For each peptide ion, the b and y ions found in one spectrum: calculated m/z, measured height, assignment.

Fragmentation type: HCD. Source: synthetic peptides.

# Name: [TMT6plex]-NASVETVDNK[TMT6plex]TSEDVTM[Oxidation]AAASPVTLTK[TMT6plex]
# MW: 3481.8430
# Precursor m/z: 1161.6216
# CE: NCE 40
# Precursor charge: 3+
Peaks
344.213 670 <b1>
376.276 830 <y1>
415.250 420 <b2>
477.323 680 <y2>
502.282 810 <b3>
590.407 450 <y3>
601.351 360 <b4>
691.455 660 <y4>
730.393 530 <b5>
758.922 190 <b10^2>
809.446 140 <b11^2>
831.441 280 <b6>
852.962 80 <b12^2>
887.576 1000 <y6>
917.483 120 <b13^2>
930.509 160 <b7>
974.608 400 <y7>
974.997 980 <b14^2>
1024.531 150 <b15^2>
1075.055 170 <b16^2>
1159.579 130 <b9>
1219.610 100 <b19^2>
$$$$

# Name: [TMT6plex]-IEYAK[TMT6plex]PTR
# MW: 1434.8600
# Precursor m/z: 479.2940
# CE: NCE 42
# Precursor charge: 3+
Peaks
175.119 1000 <y1>
276.167 40 <y2>
343.254 440 <b1>
365.742 40 <y4^2>
373.219 470 <y3>
401.261 60 <y5^2>
472.297 860 <b2>
482.793 340 <y6^2>
532.331 780 <b5^2>
547.314 310 <y7^2>
635.360 480 <b3>
706.397 290 <b4>
730.477 70 <y4>
801.514 100 <y5>
964.578 80 <y6>
1093.620 160 <y7>
$$$$

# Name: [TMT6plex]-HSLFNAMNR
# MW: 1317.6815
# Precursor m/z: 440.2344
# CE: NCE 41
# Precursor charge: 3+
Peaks
175.119 370 <y1>
184.118 270 <b1^2>
227.634 180 <b2^2>
284.176 20 <b3^2>
289.162 130 <y2>
367.229 870 <b1>
414.732 10 <b5^2>
420.202 200 <y3>
454.261 1000 <b2>
491.239 290 <y4>
567.345 220 <b3>
605.282 300 <y5>
714.414 30 <b4>
752.351 130 <y6>
828.457 10 <b5>
$$$$

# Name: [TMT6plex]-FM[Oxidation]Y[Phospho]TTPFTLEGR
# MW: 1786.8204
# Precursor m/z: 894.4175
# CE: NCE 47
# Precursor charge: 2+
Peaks
175.119 560 <y1>
232.140 1000 <y2>
361.183 180 <y3>
377.239 660 <b1>
474.267 220 <y4>
524.274 110 <b2>
575.315 110 <y5>
722.383 40 <y6>
767.304 30 <b3>
819.436 520 <y7>
868.351 30 <b4>
920.484 210 <y8>
969.399 10 <b5>
1021.531 40 <y9>
$$$$

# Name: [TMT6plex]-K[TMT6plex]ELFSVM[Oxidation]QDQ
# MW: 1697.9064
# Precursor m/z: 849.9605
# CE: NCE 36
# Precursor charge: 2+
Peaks
147.076 100 <y1>
262.103 90 <y2>
390.162 30 <y3>
532.331 1000 <b5^2>
537.197 20 <y4>
581.865 530 <b6^2>
587.428 160 <b1>
655.383 150 <b7^2>
716.471 250 <b2>
719.412 30 <b8^2>
776.926 100 <b9^2>
829.555 230 <b3>
976.623 280 <b4>
1063.655 360 <b5>
1162.724 150 <b6>
1309.759 20 <b7>
$$$$

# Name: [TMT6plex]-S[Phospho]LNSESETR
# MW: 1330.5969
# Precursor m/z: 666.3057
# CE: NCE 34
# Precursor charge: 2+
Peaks
175.119 300 <y1>
276.167 1000 <y2>
397.169 170 <b1>
405.209 40 <y3>
411.683 10 <y7^2>
492.241 300 <y4>
621.284 80 <y5>
624.296 100 <b3>
708.316 100 <y6>
711.328 10 <b4>
822.359 190 <y7>
840.370 60 <b5>
935.443 200 <y8>
1056.445 70 <b7>
$$$$

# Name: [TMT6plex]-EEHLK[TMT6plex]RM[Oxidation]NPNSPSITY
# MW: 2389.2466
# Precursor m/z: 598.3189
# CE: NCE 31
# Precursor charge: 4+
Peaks
182.081 570 <y1>
283.129 500 <y2>
488.255 20 <b2>
504.950 10 <b8^3>
537.301 60 <b9^3>
575.315 50 <b10^3>
589.320 10 <y13^3>
604.326 150 <b11^3>
636.677 30 <b12^3>
665.688 1000 <b13^3>
703.382 620 <b14^3>
737.065 280 <b15^3>
756.922 10 <b8^2>
905.985 10 <b11^2>
998.028 70 <b13^2>
$$$$

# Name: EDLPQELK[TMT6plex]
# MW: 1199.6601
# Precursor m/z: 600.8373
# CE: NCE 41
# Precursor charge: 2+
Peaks
245.077 390 <b2>
376.276 1000 <y1>
422.260 200 <y5^2>
489.360 810 <y2>
618.402 810 <y3>
746.461 340 <y4>
843.514 300 <y5>
$$$$

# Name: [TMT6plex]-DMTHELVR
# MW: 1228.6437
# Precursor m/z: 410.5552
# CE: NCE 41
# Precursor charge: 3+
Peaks
175.119 571 <y1>
274.187 129 <y2>
327.190 86 <y5^2>
345.197 1000 <b1>
357.676 57 <b4^2>
387.271 314 <y3>
422.197 29 <b5^2>
476.238 529 <b2>
516.314 428 <y4>
577.285 329 <b3>
653.373 86 <y5>
754.421 29 <y6>
$$$$

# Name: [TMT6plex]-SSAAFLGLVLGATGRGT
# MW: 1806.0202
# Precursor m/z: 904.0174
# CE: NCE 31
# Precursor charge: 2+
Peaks
317.202 400 <b1>
390.210 130 <y4>
404.234 290 <b2>
475.271 480 <b3>
491.257 130 <y5>
546.308 690 <b4>
562.294 80 <y6>
619.316 390 <y7>
693.377 750 <b5>
732.400 400 <y8>
806.461 690 <b6>
815.978 720 <b15^2>
831.468 360 <y9>
844.488 250 <b16^2>
863.482 450 <b7>
944.552 170 <y10>
976.567 600 <b8>
1001.574 1000 <y11>
1075.635 650 <b9>
1114.658 580 <y12>
1188.719 380 <b10>
1245.740 130 <b11>
1261.726 580 <y13>
1316.778 140 <b12>
1332.763 440 <y14>
1403.801 220 <y15>
1417.825 70 <b13>
1490.833 330 <y16>
$$$$

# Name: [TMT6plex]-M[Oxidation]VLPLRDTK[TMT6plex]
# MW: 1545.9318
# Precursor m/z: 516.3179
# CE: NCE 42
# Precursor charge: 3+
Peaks
374.729 81 <y4^2>
376.276 703 <y1>
377.206 189 <b1>
431.271 54 <y5^2>
476.274 378 <b2>
477.323 1000 <y2>
479.798 406 <y6^2>
536.340 243 <y7^2>
585.874 541 <y8^2>
589.358 216 <b3>
592.350 757 <y3>
958.588 81 <y6>
1071.672 27 <y7>
$$$$

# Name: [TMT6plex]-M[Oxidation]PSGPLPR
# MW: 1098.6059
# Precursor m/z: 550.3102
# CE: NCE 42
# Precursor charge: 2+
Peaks
175.119 280 <y1>
272.172 240 <y2>
362.211 20 <y7^2>
377.206 220 <b1>
482.309 70 <y4>
539.330 230 <y5>
561.290 20 <b3>
618.312 220 <b4>
626.362 60 <y6>
723.415 1000 <y7>
828.449 40 <b6>
$$$$